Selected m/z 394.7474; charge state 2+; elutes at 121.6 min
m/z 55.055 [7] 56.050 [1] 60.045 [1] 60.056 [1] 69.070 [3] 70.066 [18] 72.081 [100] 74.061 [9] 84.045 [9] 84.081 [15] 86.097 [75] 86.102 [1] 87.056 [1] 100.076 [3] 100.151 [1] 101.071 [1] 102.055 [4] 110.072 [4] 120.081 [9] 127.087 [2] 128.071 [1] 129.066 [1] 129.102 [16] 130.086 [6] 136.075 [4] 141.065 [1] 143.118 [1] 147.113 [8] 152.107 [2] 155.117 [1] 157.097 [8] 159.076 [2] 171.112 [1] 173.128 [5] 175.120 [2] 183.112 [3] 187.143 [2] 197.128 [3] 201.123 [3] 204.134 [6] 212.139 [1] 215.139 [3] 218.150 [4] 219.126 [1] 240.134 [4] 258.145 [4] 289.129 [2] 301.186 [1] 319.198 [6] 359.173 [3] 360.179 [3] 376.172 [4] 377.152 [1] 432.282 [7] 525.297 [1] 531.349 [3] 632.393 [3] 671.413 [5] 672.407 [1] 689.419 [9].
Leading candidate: VGTVLTAK (very high, 99%)
Elemental formula: C35H65N9O11 | Precursor error: -0.1 ppm | From protein: Hemoglobin alpha, subunit A (HBAA, B5G3P7) | Protein positions: 133-140 | Measured neutral mass: 787.480 Da | Residues whose order the peaks leave open: none
Marked peaks:
| m/z | ion |
|---|---|
| 147.11 | y1+ |
| 218.15 | y2+ |
| 319.20 | y3+ |
| 432.28 | y4+ |
| 531.35 | y5+ |
| 632.39 | y6+ |
| 689.42 | y7+ |
| 157.10 | b2+ |
| 258.15 | b3+ |
| 130.09 | y1-NH3+ |
| 201.12 | y2-NH3+ |
| 301.19 | y3-H2O+ |
| 671.41 | y7-H2O+ |
| 240.13 | b3-H2O+ |
| 129.10 | a2+ |
| 141.07 | internal GT-H2O |
| 159.08 | internal GT |
| 187.14 | internal LT-CO |
| 197.13 | internal LT-H2O |
| 215.14 | internal LT |
| 72.08 | immonium V |
| 74.06 | immonium T |
| 84.08 | immonium K-NH3 |
| 86.10 | immonium L/I |

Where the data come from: In terms of species, the sample is from Taeniopygia guttata. Gonads dounced in RIPA buffer, 150 µg protein run on NuPAGE gel, 4 molecular-weight fractions per sample, in-gel trypsin digestion, StageTip desalting; EASY-nLC 1200 C18 215-min gradient, Q Exactive HF Top20 DDA, MaxQuant LFQ. Recorded for this sample: run type: fraction series; extract: RIPA buffer protein extract, SDS-PAGE in-gel tryptic digest. Digestion: trypsin. The experiment used HCD for fragmentation.